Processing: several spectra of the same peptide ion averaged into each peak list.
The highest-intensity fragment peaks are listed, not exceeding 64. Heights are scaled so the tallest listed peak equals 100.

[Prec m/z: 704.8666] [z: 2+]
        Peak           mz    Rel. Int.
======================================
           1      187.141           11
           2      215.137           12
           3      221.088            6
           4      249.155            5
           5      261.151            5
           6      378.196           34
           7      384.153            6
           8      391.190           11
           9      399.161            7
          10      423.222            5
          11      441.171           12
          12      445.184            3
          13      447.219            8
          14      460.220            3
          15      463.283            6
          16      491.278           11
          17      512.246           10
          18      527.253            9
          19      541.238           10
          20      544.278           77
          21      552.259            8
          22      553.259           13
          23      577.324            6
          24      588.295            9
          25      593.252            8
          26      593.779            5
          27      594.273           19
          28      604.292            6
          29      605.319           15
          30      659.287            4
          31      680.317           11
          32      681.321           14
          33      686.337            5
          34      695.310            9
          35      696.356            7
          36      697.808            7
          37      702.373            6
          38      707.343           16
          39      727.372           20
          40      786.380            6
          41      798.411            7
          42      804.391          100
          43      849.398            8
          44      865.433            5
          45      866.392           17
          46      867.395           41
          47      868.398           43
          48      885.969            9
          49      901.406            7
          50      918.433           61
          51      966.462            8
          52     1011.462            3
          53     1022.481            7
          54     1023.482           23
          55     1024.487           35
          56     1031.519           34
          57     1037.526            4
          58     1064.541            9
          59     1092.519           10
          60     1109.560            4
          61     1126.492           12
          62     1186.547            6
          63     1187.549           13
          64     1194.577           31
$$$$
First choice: TLYLNPYPWNK (99%)
Theoretical neutral mass: 1407.7187 Da
Intensity explained: 49%
Residues whose order the peaks leave open: T1-L2, P8-W9, N10-K11
Marked peaks:
a2: 187.141
b2: 215.137
y2: 261.151
b3: 378.196
internal YLN: 391.190
a4: 463.283
b4: 491.278
y4-NH3: 527.253
y4: 544.278
a5: 577.324
b5-NH3: 588.295
b5: 605.319
b6: 702.373
y5: 707.343
y6: 804.391
b7: 865.433
y7-NH3: 901.406
y7: 918.433
y8: 1031.519
y9: 1194.577

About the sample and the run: The specimen is from Zea mays. Fragmented using CID.